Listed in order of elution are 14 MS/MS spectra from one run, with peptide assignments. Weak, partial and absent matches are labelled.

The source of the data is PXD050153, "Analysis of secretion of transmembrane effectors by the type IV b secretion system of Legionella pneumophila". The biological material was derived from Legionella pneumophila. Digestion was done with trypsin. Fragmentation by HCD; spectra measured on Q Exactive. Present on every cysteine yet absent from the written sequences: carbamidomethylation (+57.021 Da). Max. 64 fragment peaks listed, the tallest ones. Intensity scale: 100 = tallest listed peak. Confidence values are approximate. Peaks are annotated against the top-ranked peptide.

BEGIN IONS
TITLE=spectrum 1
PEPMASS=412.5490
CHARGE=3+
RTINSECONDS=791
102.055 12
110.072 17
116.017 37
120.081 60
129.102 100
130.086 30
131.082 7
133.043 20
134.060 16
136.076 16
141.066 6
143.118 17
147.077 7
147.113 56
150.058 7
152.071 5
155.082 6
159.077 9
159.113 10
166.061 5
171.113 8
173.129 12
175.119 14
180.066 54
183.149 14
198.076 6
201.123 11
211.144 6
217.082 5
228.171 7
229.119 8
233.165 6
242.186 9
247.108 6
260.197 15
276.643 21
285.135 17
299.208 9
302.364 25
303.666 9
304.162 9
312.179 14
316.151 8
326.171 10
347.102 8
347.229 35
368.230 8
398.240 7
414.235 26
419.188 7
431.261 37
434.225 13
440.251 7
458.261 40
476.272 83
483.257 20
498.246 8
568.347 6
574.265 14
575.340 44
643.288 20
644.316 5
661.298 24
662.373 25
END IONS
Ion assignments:
- 129.102: y1-H2O
- 147.113: y1
- 130.086: y1-NH3
- 434.225: y4
- 102.055: immonium E
- 242.186: b2
Best candidate: KLPIDSM[Oxidation]SAEK isolated at M+1 [doubtful, 30%]
Neutral mass: 1234.625 Da (M+1 peak)

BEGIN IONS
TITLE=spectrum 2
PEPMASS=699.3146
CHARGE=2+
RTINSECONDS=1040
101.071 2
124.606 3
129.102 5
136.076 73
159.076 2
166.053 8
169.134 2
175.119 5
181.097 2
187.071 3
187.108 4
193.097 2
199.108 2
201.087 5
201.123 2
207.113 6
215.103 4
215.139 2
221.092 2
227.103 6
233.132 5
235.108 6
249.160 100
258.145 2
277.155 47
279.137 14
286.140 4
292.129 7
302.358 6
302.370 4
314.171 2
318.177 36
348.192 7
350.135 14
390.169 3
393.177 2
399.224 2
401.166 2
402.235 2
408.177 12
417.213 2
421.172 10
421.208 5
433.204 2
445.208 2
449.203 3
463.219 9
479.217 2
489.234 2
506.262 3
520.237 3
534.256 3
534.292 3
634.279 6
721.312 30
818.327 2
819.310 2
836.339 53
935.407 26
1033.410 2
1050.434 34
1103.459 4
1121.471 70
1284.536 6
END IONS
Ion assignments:
- 249.160: a2
- 136.076: immonium Y
- 1121.471: y10
- 836.339: y7
- 277.155: b2
- 318.177: y2
- 1050.434: y9
- 721.312: y6
- 935.407: y8
- 350.135: internal-YAD
- 463.219: b4
- 348.192: b3
- 207.113: internal-YA-CO
- 235.108: internal-YA
- 1284.536: y11
- 634.279: y5
- 175.119: y1
- 286.140: internal-ADV
- 215.103: internal-DV
- 187.108: internal-DV-CO
- 1103.459: y10-H2O
- 520.237: y4
- 449.203: internal-YADV
- 187.071: internal-AD
- 819.310: y7-NH3
- 401.166: internal-ADVD
- 818.327: y7-H2O
- 433.204: y3
- 445.208: b4-H2O
- 159.076: internal-AD-CO
- 1033.410: y9-NH3
Best candidate: LYADVDSNSDE[Methyl]R [fairly confident, 90%]
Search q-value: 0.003
Source protein: Tol-Pal system protein TolQ (tolQ, A0A2S6ERX1)
Location: 71-82
Neutral mass: 1396.615 Da
Order taken from the database: none

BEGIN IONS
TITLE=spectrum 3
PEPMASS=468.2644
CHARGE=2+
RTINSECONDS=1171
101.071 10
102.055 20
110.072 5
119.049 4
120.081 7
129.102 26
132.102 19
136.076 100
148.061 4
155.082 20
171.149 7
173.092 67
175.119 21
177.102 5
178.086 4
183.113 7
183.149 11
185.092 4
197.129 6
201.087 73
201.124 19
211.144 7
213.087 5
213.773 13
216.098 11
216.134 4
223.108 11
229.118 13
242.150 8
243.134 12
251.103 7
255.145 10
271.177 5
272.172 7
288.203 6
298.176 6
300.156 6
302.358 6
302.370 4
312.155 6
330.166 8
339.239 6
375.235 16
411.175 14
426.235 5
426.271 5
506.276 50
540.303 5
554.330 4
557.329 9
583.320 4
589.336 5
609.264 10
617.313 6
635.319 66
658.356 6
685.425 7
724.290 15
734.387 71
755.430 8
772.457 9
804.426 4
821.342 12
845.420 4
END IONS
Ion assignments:
- 136.076: immonium Y
- 132.102: y1
- 243.134: y2-NH3
- 223.108: a2
- 101.071: immonium Q
- 557.329: y5
- 772.457: y7
- 330.166: y3-NH3
- 755.430: y7-NH3
- 242.150: y2-H2O
- 685.425: y6
- 251.103: b2
- 339.239: internal-KPI
- 298.176: internal-PIS
- 658.356: b6-H2O
- 426.235: internal-PISQ
- 426.271: internal-SKPI
- 540.303: y5-NH3
- 589.336: b5
- 804.426: b7
Best candidate: YSKPISQL [fairly confident, 85%]
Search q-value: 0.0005
Source protein: D-alanyl-D-alanine carboxypeptidase (dacB, A0A128MI71)
Location: 292-299
Neutral mass: 934.514 Da
Order taken from the database: P4-I5, S6-Q7

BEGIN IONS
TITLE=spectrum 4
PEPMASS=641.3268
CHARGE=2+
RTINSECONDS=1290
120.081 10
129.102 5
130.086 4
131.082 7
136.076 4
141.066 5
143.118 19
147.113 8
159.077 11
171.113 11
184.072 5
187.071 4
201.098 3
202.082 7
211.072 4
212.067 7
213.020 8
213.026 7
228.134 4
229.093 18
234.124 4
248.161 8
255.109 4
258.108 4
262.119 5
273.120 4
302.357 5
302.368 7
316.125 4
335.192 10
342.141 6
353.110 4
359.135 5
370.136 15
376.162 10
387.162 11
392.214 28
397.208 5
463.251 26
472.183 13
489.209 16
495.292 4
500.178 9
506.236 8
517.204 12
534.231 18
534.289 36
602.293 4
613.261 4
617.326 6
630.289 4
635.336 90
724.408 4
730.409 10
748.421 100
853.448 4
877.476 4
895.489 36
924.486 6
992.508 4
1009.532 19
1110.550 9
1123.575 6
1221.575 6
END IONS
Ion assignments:
- 748.421: y8
- 635.336: y7
- 895.489: y9
- 534.289: y6
- 392.214: y4
- 463.251: y5
- 1009.532: y10
- 534.231: b5
- 229.093: internal-NN
- 370.136: b4-NH3
- 517.204: b5-NH3
- 159.077: b2
- 387.162: b4
- 730.409: y8-H2O
- 376.162: internal-NNF
- 120.081: immonium F
- 335.192: y3
- 248.161: y2
- 506.236: a5
- 147.113: y1
- 131.082: a2
- 202.082: internal-SN
- 1123.575: y11
- 617.326: y7-H2O
- 141.066: b2-H2O
- 262.119: internal-NF
- 184.072: internal-SN-H2O
- 129.102: y1-H2O
- 130.086: y1-NH3
- 992.508: y10-NH3
- 273.120: b3
- 234.124: internal-NF-CO
- 877.476: y9-H2O
- 316.125: internal-SNN
- 255.109: b3-H2O
- 630.289: b6-NH3
- 201.098: internal-NN-CO
Best candidate: ASNNFLTAAGSTK [confident, 99%]
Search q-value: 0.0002
Neutral mass: 1280.639 Da
Order taken from the database: A1-S2

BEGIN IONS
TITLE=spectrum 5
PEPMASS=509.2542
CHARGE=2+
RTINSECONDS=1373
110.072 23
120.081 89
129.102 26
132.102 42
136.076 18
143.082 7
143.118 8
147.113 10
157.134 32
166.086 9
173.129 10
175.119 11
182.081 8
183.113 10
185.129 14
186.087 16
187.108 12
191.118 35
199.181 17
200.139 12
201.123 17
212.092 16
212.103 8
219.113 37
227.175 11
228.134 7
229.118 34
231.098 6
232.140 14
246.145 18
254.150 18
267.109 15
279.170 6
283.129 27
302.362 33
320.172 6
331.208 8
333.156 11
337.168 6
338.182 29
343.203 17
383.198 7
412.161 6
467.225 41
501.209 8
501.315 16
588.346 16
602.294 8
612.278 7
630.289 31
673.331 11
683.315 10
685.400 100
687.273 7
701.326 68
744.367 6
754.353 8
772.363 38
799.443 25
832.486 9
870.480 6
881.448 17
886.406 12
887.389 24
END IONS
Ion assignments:
- 701.326: b6
- 132.102: y1
- 467.225: b4
- 772.363: b7
- 229.118: y2-NH3
- 630.289: b5
- 338.182: b3
- 110.072: immonium H
- 246.145: y2
- 136.076: immonium Y
- 201.123: b2
- 886.406: b8
- 673.331: a6
- 183.113: b2-H2O
- 173.129: a2
- 683.315: b6-H2O
- 501.209: internal-HEYA
- 602.294: a5
- 754.353: b7-H2O
- 228.134: y2-H2O
- 612.278: b5-H2O
- 744.367: a7
- 320.172: b3-H2O
Best candidate: SLHEYAANL [confident, 99%]
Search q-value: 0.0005
Neutral mass: 1016.494 Da
Order taken from the database: S1-L2

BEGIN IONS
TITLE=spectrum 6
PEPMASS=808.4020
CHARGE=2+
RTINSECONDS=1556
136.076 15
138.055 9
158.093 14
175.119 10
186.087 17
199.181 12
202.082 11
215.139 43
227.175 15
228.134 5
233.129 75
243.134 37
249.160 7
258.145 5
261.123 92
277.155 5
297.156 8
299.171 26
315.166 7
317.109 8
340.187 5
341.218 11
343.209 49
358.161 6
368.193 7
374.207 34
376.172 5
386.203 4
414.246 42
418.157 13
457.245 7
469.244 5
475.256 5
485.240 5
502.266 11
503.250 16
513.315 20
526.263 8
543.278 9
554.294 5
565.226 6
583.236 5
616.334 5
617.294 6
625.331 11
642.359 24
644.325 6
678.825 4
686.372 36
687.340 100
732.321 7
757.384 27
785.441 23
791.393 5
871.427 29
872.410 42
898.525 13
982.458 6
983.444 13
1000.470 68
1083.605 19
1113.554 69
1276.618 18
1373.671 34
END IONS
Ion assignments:
- 687.340: y12++
- 261.123: internal-PY
- 233.129: internal-PY-CO
- 1113.554: y10
- 1000.470: y9
- 343.209: y3
- 215.139: a2
- 414.246: y4
- 872.410: y8
- 243.134: b2
- 374.207: internal-PYL
- 1373.671: y12
- 757.384: y7
- 642.359: y6
- 513.315: y5
- 1276.618: y11
- 503.250: b4
- 136.076: immonium Y
- 158.093: y1-NH3
- 983.444: y9-NH3
- 502.266: internal-PYLQ
- 625.331: y6-NH3
- 175.119: y1
- 732.321: internal-PYLQN[Deamidated]D
- 249.160: internal-YL-CO
- 982.458: y9-H2O
- 617.294: internal-PYLQN[Deamidated]
- 340.187: b3
- 485.240: b4-H2O
- 475.256: a4
- 616.334: b5
- 277.155: internal-YL
- 678.825: y12-NH3++
Best candidate: IEPYLQN[Deamidated]DEVAPAR [leaning, 75%] / IEPYLQ[Deamidated]NDEVAPAR [doubtful, 25%]
The site of the modification is ambiguous.
Neutral mass: 1614.789 Da

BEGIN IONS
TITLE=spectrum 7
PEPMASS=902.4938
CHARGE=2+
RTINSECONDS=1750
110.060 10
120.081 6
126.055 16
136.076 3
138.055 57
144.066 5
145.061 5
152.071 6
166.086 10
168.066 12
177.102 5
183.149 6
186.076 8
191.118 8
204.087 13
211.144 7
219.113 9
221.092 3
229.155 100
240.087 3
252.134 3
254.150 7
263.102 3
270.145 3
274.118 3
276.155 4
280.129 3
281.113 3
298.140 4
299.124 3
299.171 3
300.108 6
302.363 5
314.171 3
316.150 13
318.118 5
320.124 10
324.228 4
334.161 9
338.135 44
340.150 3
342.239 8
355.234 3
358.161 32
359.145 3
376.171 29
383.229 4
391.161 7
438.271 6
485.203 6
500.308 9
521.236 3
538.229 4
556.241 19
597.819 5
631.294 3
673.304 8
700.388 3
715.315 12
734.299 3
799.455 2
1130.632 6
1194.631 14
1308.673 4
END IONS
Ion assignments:
- 1194.631: y11
- 1130.632: y11-CH4SO
- 597.819: y11++
- 383.229: b4
- 1308.673: y12
- 252.134: b3-H2O
- 355.234: a4
- 270.145: b3
Best candidate: ATPIINPPQTGILGM[Oxidation]HK [tentative, 55%]
Neutral mass: 1802.973 Da

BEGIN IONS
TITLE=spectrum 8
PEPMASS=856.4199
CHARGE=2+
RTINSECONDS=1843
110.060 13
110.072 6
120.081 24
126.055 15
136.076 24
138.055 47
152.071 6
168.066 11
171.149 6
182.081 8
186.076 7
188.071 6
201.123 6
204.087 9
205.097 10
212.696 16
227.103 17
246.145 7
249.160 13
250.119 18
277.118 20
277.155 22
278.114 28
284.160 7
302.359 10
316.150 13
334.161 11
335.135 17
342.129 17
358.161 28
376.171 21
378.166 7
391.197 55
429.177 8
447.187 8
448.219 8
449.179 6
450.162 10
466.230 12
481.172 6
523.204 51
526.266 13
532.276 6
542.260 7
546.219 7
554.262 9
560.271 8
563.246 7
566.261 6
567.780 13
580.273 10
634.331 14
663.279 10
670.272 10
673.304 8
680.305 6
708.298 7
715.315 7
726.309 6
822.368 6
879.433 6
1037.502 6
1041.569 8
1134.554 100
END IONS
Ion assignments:
- 1134.554: y12
- 120.081: immonium F
- 277.118: b2
- 634.331: y6
- 567.780: y12++
- 447.187: b4-H2O
- 560.271: b5-H2O
- 378.166: b3
- 1037.502: y11
- 879.433: y9
Best candidate: FQ[Deamidated]TSLPGTSGTPGFTGR [fairly confident, 90%]
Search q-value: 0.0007
Source protein: Porin family protein (JBJ86_06135, A0AAN5PIP3)
Location: 102-118
Neutral mass: 1710.825 Da
Order taken from the database: F1-Q2, S4-L5, G7-T8, S9-T11, P12-R17

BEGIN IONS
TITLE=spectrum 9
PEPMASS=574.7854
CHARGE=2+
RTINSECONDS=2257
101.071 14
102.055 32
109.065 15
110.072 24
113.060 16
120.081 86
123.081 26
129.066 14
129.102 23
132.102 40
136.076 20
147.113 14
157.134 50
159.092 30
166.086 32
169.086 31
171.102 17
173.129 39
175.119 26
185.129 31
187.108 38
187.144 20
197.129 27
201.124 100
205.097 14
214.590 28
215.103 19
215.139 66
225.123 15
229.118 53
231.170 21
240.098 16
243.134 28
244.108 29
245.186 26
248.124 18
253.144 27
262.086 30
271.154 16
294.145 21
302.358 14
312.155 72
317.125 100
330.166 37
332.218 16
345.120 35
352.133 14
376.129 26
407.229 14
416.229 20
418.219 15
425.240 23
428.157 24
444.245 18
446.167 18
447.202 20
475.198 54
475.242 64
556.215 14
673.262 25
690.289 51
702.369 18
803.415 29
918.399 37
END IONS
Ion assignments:
- 475.198: b4
- 690.289: b7
- 132.102: y1
- 918.399: b9
- 262.086: b2
- 376.129: b3
- 673.262: b7-NH3
- 231.170: y2
- 447.202: a4
Best candidate: NM[Oxidation]NVSGALDVL [fairly confident, 90%]
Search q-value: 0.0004
Source protein: Large ribosomal subunit protein uL22 (rplV, Q5ZYN8)
Location: 27-37
Neutral mass: 1147.556 Da
Order taken from the database: N1-M2, S5-A7, L8-D9

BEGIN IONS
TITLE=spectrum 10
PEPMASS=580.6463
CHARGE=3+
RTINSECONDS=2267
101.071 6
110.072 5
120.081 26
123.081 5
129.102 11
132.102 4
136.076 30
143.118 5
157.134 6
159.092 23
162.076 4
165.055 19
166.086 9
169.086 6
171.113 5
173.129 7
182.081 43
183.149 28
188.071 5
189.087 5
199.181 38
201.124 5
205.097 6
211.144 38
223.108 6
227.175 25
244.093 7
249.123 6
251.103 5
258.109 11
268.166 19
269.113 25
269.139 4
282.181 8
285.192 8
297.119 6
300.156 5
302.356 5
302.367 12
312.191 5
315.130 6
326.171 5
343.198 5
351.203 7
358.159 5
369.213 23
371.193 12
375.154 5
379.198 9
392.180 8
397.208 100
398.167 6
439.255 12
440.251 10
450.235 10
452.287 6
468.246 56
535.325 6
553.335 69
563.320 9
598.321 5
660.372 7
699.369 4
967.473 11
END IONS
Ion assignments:
- 182.081: y1
- 199.181: a2
- 136.076: immonium Y
- 120.081: immonium F
- 227.175: b2
- 269.113: y2
- 967.473: y9
- 660.372: b6
- 101.071: immonium Q
- 312.191: internal-PIT
- 251.103: y2-H2O
Best candidate: IIFTQGLGSDKPITSY [fairly confident, 90%]
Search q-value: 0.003
Neutral mass: 1738.917 Da
Order taken from the database: F3-G6, G8-T14

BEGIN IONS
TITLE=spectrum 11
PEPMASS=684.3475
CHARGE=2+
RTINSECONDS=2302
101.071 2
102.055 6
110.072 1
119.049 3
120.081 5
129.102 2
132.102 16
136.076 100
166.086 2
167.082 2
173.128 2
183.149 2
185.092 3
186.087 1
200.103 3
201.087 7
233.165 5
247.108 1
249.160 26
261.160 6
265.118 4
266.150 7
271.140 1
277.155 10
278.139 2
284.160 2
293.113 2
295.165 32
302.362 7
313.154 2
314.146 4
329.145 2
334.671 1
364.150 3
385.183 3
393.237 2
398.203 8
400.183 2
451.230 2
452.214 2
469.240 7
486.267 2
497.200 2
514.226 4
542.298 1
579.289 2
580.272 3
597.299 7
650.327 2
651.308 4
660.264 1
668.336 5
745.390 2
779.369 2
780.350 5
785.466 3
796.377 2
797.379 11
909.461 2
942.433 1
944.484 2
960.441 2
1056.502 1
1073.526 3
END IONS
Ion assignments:
- 136.076: immonium Y
- 295.165: y2
- 249.160: a2
- 132.102: y1
- 277.155: b2
- 398.203: internal-PSVN
- 266.150: internal-PSV-H2O
- 469.240: internal-PSVNA
- 597.299: internal-PSVNAQ
- 201.087: internal-AE
- 102.055: immonium E
- 314.146: internal-NAQ
- 265.118: internal-EY-CO
- 200.103: internal-AQ
- 364.150: internal-AEY
- 1073.526: b10
- 185.092: internal-PS
- 385.183: internal-NAQA
- 293.113: internal-EY
- 329.145: internal-QAE
- 284.160: internal-PSV
- 101.071: immonium Q
- 167.082: internal-PS-H2O
- 944.484: b9
- 400.183: internal-AQAE
- 745.390: b7
- 186.087: internal-NA
- 542.298: b5-H2O
- 1056.502: b10-NH3
- 271.140: internal-AQA
Best candidate: YLPSVNAQAEYL [leaning, 70%]
Neutral mass: 1366.680 Da

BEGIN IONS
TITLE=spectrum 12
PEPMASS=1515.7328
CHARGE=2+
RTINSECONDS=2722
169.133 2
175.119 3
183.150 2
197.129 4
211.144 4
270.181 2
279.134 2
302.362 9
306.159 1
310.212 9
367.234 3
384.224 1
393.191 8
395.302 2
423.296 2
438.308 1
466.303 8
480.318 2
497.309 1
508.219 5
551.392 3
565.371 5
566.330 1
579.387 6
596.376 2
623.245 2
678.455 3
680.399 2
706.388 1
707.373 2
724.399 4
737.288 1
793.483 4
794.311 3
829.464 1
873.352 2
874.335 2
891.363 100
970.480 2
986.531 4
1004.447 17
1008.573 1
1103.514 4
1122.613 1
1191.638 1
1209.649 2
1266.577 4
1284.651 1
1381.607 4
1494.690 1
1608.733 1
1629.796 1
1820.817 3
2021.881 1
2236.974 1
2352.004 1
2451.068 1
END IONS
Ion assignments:
- 891.363: y8
- 1004.447: y9
- 310.212: b3
- 466.303: internal-PVIGV
- 393.191: y3
- 579.387: b6
- 508.219: y4
- 565.371: internal-PVIGVV
- 1103.514: y10
- 1266.577: y11
- 1381.607: y12
- 197.129: internal-PV
- 793.483: b8
- 211.144: b2
- 794.311: y7
- 551.392: a6
- 367.234: internal-PVIG
- 678.455: b7
- 1820.817: y16
- 175.119: y1
- 480.318: b5
- 423.296: b4
- 395.302: a4
- 874.335: y8-NH3
- 169.133: internal-PV-CO
- 1209.649: b12
- 873.352: y8-H2O
- 183.150: a2
- 623.245: y5
- 270.181: internal-VIG
- 737.288: y6
- 1122.613: b11
- 1608.733: y14
- 2352.004: y21
- 1494.690: y13
- 1008.573: b10
- 2451.068: y22
- 306.159: y2
- 2236.974: y20
- 2021.881: y18
- 1191.638: b12-H2O
Best candidate: IPVIGVVDTNNSPDNIDYVIPGNDDSMR isolated at M+1 [confident, 99%]
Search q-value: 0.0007
Source protein: Small ribosomal subunit protein uS2 (rpsB, Q5ZUS8)
Location: 181-208
Neutral mass: 3029.451 Da (M+1 peak)
Order taken from the database: I1-P2, T9-N10, P13-D14

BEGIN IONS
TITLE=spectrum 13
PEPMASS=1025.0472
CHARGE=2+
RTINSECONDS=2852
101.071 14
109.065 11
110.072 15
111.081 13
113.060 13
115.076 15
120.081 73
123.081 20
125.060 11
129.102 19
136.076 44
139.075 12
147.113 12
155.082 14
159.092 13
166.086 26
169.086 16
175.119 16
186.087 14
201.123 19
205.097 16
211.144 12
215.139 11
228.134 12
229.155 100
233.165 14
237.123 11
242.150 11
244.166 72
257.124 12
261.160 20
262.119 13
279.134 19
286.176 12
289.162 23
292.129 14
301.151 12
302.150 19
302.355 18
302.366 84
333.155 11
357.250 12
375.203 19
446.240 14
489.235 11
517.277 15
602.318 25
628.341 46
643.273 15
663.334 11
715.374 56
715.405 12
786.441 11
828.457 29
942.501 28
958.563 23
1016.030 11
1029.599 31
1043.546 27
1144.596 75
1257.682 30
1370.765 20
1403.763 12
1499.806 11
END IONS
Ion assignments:
- 120.081: immonium F
- 244.166: y2
- 136.076: immonium Y
- 1029.599: y9
- 602.318: internal-PDYLL
- 958.563: y8
- 261.160: b2
- 375.203: b3
- 129.102: y1-H2O
- 517.277: b5
- 101.071: immonium Q
- 233.165: a2
- 446.240: b4
- 147.113: y1
- 301.151: internal-AQT
- 715.405: internal-PDYLLI
- 1403.763: y12
- 357.250: y3
- 257.124: internal-NAA
- 489.235: internal-PDYL
- 1016.030: parent-NH3++
- 333.155: internal-FNA
Best candidate: LFNAAQTCIAPDYLLIPK isolated at M+1 [fairly confident, 90%] / LFNAAQ[Deamidated]TCIAPDYLLIPK [doubtful, 5%]
Either deamidation, or the instrument picked a heavier isotope.
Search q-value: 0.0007
Neutral mass: 2048.080 Da (M+1 peak)
Order taken from the database: L1-F2, T7-I9, P11-L15

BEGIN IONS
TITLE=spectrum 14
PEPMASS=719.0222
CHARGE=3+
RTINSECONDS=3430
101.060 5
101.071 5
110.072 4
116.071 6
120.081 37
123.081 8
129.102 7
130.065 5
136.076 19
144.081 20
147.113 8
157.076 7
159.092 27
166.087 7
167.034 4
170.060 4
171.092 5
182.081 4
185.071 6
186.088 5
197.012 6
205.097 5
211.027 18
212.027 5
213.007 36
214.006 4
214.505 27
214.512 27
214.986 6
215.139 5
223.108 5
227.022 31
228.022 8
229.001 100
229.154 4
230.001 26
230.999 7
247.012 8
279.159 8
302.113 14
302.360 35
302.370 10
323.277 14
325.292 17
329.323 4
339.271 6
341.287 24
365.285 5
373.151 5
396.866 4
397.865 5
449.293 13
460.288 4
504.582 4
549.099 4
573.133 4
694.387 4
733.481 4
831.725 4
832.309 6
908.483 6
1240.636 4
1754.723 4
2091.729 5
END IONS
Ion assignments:
- 120.081: immonium F
- 159.092: immonium W
- 302.113: b2
- 147.113: y1
- 129.102: y1-H2O
- 908.483: y8
- 101.071: immonium Q
- 373.151: b3
- 460.288: y4
- 694.387: y6
- 1240.636: y11
Best candidate: WDAIN[Deamidated]AELGQFVDFSANKK isolated at M+1 [leaning, 80%]
Neutral mass: 2154.045 Da (M+1 peak)